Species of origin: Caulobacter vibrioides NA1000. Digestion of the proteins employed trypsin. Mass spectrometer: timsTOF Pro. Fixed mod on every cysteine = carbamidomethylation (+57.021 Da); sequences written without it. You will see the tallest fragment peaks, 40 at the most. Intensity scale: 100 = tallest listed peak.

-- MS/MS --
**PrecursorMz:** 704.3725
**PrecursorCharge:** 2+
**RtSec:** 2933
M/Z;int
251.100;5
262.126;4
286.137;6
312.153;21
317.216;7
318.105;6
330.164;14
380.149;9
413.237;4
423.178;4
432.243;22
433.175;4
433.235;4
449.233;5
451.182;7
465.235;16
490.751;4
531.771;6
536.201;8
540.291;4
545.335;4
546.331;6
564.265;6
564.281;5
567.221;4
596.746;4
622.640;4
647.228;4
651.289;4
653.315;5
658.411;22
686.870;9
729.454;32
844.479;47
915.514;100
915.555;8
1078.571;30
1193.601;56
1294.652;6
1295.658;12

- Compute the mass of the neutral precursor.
  With 1.00728 as the proton mass, (m/z − 1.00728) × 2 = 1406.730 Da.

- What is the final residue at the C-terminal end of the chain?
  The residue is lysine (K).

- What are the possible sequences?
  ITDYADALIDGLK (prob. 0.99)

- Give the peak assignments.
  317.216 → y3
432.243 → y4
545.335 → y5
658.411 → y6
729.454 → y7
844.479 → y8
915.514 → y9
1078.571 → y10
1193.601 → y11
1294.652 → y12
330.164 → b3
564.265 → b5
312.153 → b3-H2O
286.137 → internal IDG
413.237 → internal DALI
451.182 → internal TDYA

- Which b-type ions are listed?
  b3 and b5.